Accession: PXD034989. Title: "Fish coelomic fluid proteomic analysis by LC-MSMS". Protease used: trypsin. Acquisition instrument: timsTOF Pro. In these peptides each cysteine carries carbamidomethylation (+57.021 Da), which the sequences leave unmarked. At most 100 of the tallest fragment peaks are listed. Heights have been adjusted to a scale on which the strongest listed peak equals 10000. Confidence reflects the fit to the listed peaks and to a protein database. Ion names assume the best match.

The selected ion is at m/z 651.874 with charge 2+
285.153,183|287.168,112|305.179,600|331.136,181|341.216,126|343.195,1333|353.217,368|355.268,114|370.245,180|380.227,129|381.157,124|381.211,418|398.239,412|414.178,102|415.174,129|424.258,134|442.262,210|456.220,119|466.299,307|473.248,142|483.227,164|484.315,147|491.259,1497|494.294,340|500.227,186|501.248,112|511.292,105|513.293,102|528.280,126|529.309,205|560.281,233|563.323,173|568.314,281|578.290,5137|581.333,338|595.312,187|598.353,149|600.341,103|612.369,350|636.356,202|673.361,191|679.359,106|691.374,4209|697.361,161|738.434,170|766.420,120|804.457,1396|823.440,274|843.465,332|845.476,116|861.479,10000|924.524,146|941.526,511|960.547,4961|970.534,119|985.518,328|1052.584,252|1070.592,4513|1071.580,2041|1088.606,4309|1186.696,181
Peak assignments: 305.179 [y3] | 491.259 [y4] | 578.290 [y5] | 691.374 [y6] | 804.457 [y7] | 861.479 [y8] | 960.547 [y9] | 1088.606 [y10] | 343.195 [b3] | 442.262 [b4] | 612.369 [b6] | 287.168 [y3-H2O] | 473.248 [y4-H2O] | 560.281 [y5-H2O] | 673.361 [y6-H2O] | 843.465 [y8-H2O] | 1070.592 [y10-H2O] | 1071.580 [y10-NH3] | 424.258 [b4-H2O] | 285.153 [internal QVG] | 331.136 [internal SWG] | 341.216 [internal IQV] | 398.239 [internal IQVG]
Ranked matches:
* TIQVGLISWGTK, probability 99%
Mods: none
Molecular formula: C60H99N15O17
Matched intensity: 85%
Backbone bonds with an ion: 8 of 11
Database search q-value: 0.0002